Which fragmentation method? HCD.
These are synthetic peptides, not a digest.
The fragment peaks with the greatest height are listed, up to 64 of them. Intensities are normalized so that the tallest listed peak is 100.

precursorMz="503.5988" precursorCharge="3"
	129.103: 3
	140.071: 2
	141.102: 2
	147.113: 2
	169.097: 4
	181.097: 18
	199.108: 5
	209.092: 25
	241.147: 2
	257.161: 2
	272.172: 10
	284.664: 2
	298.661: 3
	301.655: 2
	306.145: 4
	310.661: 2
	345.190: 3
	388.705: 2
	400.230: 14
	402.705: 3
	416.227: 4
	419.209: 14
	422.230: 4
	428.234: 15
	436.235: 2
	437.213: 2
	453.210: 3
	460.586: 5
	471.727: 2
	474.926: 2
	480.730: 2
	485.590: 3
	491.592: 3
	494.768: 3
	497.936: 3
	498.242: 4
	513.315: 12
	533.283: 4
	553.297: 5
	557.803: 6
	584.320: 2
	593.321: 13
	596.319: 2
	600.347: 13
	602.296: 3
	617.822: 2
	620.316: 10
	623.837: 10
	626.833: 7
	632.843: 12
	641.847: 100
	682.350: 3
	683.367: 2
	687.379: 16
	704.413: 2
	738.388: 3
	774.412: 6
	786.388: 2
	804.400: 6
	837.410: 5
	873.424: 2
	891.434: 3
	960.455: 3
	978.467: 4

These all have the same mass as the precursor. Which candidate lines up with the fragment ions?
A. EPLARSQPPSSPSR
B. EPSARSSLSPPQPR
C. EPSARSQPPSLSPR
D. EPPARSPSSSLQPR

D = EPPARSPSSSLQPR. The counts of b and y ions that match are 2 for A, 3 for B, 2 for C and 11 for D.

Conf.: firm, 99%
Labelled peaks: 141.102 -> int PA-CO, 169.097 -> int PA, 199.108 -> a2, 209.092 -> b2-H2O, 257.161 -> y4²⁺, 272.172 -> y2, 306.145 -> b3-H2O, 310.661 -> b6-H2O²⁺, 400.230 -> y3, 402.705 -> b8-H2O²⁺, 428.234 -> y12³⁺, 436.235 -> y8²⁺, 460.586 -> y13³⁺, 513.315 -> y4, 533.283 -> b5-H2O, 557.803 -> y10²⁺, 584.320 -> y11-H2O²⁺, 593.321 -> y11²⁺, 596.319 -> int PARSPS, 600.347 -> y5, 620.316 -> b6-H2O, 632.843 -> y12-H2O²⁺, 641.847 -> y12²⁺, 687.379 -> y6, 774.412 -> y7, 804.400 -> b8-H2O, 891.434 -> b9-H2O, 978.467 -> b10-H2O